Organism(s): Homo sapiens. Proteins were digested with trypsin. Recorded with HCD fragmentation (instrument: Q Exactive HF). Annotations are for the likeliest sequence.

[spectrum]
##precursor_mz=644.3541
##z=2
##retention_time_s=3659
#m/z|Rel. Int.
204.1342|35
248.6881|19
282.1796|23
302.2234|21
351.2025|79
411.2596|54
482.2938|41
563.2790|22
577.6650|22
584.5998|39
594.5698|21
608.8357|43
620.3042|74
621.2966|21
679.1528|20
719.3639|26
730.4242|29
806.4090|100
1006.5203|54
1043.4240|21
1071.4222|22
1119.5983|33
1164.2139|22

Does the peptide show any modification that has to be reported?
Yes, it carries lactylation on K4.

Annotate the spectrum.
204.1342 [y2], 282.1796 [b3], 351.2025 [y3], 411.2596 [internal-PLK(lac)], 482.2938 [b4], 563.2790 [y5], 608.8357 [y11^2+], 620.3042 [y6], 719.3639 [y7], 806.4090 [y8], 1006.5203 [y9], 1119.5983 [y10]

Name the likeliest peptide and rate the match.
APLK(lac)SVGPDFGK
Posterior probability: 90%
Alternatives: none

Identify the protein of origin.
DNA-dependent protein kinase catalytic subunit (PRKDC, P78527), residues 2691 to 2702.

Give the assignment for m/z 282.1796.
m/z 282.1796 represents b3, namely the first 3 residues (APL), charge 1+.

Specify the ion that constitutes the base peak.
At m/z 806.4090 the ion is y8, which denotes the last 8 residues (SVGPDFGK), charge 1+.